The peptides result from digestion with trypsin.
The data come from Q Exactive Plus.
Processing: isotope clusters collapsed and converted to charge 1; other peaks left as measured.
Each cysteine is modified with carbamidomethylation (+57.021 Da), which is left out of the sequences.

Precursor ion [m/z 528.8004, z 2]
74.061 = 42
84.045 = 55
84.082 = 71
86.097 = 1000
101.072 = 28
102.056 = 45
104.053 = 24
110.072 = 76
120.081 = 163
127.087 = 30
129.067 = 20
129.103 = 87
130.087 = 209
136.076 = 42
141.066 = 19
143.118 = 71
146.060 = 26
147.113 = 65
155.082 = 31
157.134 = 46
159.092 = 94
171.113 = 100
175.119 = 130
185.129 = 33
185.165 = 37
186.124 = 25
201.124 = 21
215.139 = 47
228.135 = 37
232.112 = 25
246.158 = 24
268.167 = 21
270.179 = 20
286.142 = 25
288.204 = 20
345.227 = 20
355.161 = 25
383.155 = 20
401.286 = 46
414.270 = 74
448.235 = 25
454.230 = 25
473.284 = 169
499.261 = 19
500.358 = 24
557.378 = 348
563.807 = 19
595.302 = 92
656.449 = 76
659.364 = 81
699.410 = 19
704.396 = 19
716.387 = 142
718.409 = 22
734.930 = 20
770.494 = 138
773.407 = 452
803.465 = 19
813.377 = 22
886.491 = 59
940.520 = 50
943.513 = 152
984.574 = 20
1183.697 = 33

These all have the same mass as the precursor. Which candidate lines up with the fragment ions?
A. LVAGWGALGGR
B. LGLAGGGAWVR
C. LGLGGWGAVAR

Answer: C
Matched b and y ions stand at 5 for A, 5 for B and 10 for C.

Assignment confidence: almost certain
Annotated peaks: 175.119 -> y1, 246.158 -> y2, 345.227 -> y3, 473.284 -> y5, 659.364 -> y6, 716.387 -> y7, 773.407 -> y8, 886.491 -> y9, 943.513 -> y10, 171.113 -> b2, 143.118 -> a2, 101.072 -> int(GA-CO), 129.067 -> int(GA), 228.135 -> int(GLG), 86.097 -> immonium L/I, 159.092 -> immonium W